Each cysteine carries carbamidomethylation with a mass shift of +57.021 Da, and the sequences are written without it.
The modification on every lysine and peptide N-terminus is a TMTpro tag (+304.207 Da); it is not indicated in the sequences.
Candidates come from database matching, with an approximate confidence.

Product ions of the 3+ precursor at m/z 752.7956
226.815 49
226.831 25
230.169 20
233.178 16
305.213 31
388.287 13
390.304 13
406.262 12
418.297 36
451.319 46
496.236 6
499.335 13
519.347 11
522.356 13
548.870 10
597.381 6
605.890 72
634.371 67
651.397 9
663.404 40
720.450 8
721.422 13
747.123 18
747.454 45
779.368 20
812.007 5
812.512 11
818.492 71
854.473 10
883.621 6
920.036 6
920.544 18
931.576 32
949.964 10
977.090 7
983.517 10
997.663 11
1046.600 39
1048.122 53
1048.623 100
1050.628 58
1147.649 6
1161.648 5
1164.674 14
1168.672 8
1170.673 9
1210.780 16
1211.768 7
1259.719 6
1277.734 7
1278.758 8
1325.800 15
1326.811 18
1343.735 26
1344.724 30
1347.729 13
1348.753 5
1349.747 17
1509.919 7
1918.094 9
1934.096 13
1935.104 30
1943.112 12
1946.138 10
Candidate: LTDLAIN(+0.98)NVNKK (prob. 0.50) or LTDLALN(+0.98)NVNKK (prob. 0.50)
Matched peaks under the best match:
451.319 y1+ +K
883.621 y2+ +K
997.663 y3+ +N
499.335 y3++
548.870 y4++ +V
1210.780 y5+ +N
605.890 y5++
1325.800 y6+ +N(+0.98)
663.404 y6++
1509.919 y8+ +AI
812.007 y9++ +L
920.036 y11++ +TD
418.297 b1+ +L
519.347 b2+ +T
634.371 b3+ +D
747.454 b4+ +L
818.492 b5+ +A
931.576 b6+ +I
1046.600 b7+ +N(+0.98)
1259.719 b9+ +NV
597.381 y5-NH3++
390.304 a1+
747.123 precursor-NH3+++
305.213 cleaved tag
1326.811 y6+ iso1

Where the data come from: The peptides result from digestion with trypsin. Spectra from Orbitrap Fusion Lumos.